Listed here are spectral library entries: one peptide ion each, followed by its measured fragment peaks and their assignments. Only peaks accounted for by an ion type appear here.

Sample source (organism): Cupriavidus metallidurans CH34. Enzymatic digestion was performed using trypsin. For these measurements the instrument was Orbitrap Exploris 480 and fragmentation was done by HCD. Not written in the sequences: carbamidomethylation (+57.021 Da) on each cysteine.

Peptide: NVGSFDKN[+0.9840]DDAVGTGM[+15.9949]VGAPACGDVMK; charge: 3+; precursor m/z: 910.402
198.087: 0.07 int GTG-H2O
205.064: 0.11 int GM[+15.9949]
214.118: 0.26 b(2)
216.096: 0.05 int GTG
271.141: 0.10 b(3)
278.155: 0.05 y(2)
297.155: 0.05 int GAPA
329.126: 0.05 int PAC
333.086: 0.11 int CGD
363.134: 0.10 int GTGM[+15.9949]
377.220: 0.11 y(3)
386.147: 0.05 int PACG
439.200: 0.14 y(8)²⁺
501.177: 0.21 int PACGD
549.271: 0.13 y(5)
600.245: 0.13 int PACGDV
709.299: 0.24 y(6)
731.307: 0.10 b(15)-NH3²⁺
877.390: 1.00 y(8)
948.428: 0.17 y(9)
1005.448: 0.68 y(10)
1093.450: 0.06 b(10)
1104.517: 0.18 y(11)
1105.516: 0.20 y(11) 13C
1164.475: 0.13 b(11)
1263.562: 0.19 b(12)
Probability: 85%